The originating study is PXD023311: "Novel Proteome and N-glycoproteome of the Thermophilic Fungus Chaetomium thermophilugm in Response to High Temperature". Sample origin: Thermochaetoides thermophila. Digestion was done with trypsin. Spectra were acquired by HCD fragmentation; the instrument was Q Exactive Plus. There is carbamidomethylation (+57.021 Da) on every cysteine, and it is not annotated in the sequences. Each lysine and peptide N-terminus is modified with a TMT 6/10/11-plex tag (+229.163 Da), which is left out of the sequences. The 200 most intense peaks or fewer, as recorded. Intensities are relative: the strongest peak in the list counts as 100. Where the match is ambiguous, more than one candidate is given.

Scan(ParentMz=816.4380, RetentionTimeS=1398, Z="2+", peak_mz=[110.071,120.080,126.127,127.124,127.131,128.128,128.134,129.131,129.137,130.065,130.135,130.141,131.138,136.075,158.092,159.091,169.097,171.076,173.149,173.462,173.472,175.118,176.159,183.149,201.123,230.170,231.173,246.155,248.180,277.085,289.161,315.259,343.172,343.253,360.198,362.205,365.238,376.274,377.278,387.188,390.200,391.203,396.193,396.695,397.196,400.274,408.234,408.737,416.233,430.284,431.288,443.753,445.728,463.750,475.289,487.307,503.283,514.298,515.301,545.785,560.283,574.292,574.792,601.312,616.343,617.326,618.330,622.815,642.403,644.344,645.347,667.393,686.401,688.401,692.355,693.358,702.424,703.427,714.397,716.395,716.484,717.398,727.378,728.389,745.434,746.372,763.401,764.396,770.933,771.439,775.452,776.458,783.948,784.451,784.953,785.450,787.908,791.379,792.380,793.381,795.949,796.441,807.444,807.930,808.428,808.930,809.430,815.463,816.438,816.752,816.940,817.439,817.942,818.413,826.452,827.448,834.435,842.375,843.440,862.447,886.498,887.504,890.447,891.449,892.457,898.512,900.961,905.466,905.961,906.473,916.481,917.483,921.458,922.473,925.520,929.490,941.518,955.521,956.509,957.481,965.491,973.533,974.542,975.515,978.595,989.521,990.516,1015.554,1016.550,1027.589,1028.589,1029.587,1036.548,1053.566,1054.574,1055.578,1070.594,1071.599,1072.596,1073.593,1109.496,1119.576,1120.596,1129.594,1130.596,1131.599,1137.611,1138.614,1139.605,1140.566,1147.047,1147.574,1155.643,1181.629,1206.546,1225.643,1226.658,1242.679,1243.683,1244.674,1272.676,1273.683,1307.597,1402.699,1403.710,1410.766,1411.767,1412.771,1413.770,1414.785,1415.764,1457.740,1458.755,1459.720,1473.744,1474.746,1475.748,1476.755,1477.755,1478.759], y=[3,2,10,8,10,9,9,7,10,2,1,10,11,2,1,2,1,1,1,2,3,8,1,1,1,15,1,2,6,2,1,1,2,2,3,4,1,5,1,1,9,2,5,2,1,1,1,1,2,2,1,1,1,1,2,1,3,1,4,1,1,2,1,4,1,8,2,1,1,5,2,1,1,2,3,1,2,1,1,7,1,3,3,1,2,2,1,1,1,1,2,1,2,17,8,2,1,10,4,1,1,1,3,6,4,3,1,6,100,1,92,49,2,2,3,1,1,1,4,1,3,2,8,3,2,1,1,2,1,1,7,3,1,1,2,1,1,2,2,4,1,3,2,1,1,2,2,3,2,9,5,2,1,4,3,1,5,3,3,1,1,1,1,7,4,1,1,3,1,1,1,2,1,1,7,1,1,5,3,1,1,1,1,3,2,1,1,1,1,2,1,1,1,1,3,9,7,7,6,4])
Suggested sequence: CINVVASVAENAR (99%)
Modifications: only the fixed ones
Calculated monoisotopic mass: 1630.8664 Da
Precursor mass error: -3.0 ppm
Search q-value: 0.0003
Residues whose order the peaks leave open: V5-A6, A9-E10
Peak labels:
  126.127 tag reporter
  127.124 tag reporter
  127.131 tag reporter
  128.128 tag reporter
  128.134 tag reporter
  129.131 tag reporter
  129.137 tag reporter
  130.135 tag reporter
  130.141 tag reporter
  131.138 tag reporter
  158.092 y1-NH3
  175.118 y1
  230.170 intact tag
  231.173 intact tag isotope
  246.155 y2
  343.172 y3-NH3
  360.198 y3
  362.205 a1
  387.188 int. SVAE
  390.200 b1
  391.203 b1 isotope
  475.289 a2
  503.283 b2
  560.283 y5
  617.326 b3
  618.330 b3 isotope
  688.401 a4
  716.395 b4
  717.398 b4 isotope
  746.372 y7
  807.930 precursor-NH3++
  808.428 precursor-NH3++ isotope
  808.930 precursor-NH3++ 2nd isotope
  809.430 precursor-NH3++ 3rd isotope
  816.438 precursor++
  816.940 precursor++ isotope
  817.439 precursor++ 2nd isotope
  817.942 precursor++ 3rd isotope
  886.498 b6
  887.504 b6 isotope
  916.481 y9
  917.483 y9 isotope
  955.521 b7-H2O
  956.509 b7-NH3
  973.533 b7
  974.542 b7 isotope
  1015.554 y10
  1016.550 y10 isotope
  1072.596 b8
  1073.593 b8 isotope
  1129.594 y11
  1130.596 y11 isotope
  1131.599 y11 2nd isotope
  1225.643 y12-NH3
  1242.679 y12
  1243.683 y12 isotope
  1272.676 b10
  1273.683 b10 isotope